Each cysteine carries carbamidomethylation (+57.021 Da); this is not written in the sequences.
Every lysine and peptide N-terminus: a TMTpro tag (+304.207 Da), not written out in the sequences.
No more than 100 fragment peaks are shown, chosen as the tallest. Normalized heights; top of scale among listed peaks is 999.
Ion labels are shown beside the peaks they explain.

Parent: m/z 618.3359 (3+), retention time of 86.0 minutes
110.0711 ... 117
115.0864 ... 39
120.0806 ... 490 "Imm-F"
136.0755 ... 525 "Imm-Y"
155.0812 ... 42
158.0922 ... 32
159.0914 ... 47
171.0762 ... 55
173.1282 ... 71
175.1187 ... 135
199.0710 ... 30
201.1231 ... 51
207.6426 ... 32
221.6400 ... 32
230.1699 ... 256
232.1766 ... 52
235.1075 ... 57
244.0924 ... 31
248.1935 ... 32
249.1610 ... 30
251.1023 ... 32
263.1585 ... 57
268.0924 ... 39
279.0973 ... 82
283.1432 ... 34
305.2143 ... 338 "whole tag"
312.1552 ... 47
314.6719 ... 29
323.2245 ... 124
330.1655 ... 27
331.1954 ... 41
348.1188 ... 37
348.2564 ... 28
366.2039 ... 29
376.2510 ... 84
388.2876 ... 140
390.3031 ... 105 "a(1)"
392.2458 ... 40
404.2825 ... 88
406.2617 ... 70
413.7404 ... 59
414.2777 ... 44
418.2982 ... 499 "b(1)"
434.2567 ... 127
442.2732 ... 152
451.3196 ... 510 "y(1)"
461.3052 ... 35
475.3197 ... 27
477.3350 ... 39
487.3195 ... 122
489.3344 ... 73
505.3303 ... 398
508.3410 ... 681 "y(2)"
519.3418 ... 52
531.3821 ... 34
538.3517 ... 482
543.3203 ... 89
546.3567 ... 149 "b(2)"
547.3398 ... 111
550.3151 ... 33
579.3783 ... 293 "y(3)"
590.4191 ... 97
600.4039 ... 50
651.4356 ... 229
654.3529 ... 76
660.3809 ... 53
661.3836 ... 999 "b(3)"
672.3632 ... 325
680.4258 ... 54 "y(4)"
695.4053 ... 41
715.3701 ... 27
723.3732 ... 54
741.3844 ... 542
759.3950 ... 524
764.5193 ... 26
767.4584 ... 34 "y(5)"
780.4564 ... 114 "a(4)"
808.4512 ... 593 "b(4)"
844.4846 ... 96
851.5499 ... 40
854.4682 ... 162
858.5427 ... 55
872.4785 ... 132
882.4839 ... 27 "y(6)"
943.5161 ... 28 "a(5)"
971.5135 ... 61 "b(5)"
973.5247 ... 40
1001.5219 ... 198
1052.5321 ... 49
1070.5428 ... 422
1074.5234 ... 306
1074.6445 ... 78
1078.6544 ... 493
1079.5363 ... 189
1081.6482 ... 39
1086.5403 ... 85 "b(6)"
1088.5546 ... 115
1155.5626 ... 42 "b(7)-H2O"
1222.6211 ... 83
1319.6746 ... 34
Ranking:
1. LQDFYDSTAGK (confidence 0.99)
Modified residues: only the fixed ones; Formula: C71[13C]14H131N15[15N]4O26; Share of listed intensity explained: 39%; Protein: 5'-deoxynucleotidase HDDC2 (Hddc2, Q3SXD3); Order not fixed by the main ion series: none
Probably mixed in: HTESLESLLSK, 3+, precursor 618.03. Ions: 538.35 = y(2), 543.32 = b(2), 651.44 = y(3), 672.36 = b(3), 759.40 = b(4), 764.52 = y(4), 851.55 = y(5), 872.48 = b(5), 1001.52 = b(6), 1088.55 = b(7)

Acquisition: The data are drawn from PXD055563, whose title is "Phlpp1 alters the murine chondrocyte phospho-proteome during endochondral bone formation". The sample was sourced from Mus musculus. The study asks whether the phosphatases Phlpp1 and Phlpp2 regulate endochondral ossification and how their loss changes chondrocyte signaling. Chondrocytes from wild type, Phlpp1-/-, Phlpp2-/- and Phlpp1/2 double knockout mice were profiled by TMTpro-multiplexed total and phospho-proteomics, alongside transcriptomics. Recorded for this sample: material: chondrocytes; extract: total protein (unenriched); fraction: 07. Protease for the digest: trypsin. Data were collected on Orbitrap Fusion Lumos.